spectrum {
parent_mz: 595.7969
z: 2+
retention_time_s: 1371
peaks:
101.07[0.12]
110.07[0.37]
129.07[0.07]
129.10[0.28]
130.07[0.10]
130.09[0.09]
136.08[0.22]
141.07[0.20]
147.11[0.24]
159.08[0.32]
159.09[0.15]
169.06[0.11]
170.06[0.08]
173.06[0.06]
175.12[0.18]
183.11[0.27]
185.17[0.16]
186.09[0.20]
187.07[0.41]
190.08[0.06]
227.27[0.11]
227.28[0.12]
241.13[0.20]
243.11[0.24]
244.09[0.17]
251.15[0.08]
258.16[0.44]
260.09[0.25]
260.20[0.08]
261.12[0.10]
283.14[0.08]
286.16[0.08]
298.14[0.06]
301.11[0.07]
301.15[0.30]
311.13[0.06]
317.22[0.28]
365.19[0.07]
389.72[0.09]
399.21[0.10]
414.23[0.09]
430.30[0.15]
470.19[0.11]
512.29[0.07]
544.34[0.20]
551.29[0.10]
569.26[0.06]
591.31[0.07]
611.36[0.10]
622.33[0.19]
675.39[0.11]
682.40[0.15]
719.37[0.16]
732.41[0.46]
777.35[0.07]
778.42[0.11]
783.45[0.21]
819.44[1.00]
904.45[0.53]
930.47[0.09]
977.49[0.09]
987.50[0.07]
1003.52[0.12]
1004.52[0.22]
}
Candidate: ADGQSGMNLGLK [99%]
PTMs: none; Formula: C48H83N15O18S; Mass error: +2.6 ppm; Matched intensity: 40%; Backbone bonds with an ion: 10 of 11; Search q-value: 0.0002; Observed mass: 1189.579 Da
Peak annotations:
101.07: Imm-Q
129.10: y1-H2O
130.09: y1-NH3
147.11: y1
159.08: a2
169.06: b2-H2O
187.07: b2
244.09: b3
260.20: y2
301.11: internal DGQ
317.22: y3
430.30: y4
544.34: y5
675.39: y6
732.41: y7
819.44: y8
930.47: y9-NH3
987.50: y10-NH3
1004.52: y10

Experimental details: Digestion: trypsin. MS2 fragmentation method: HCD.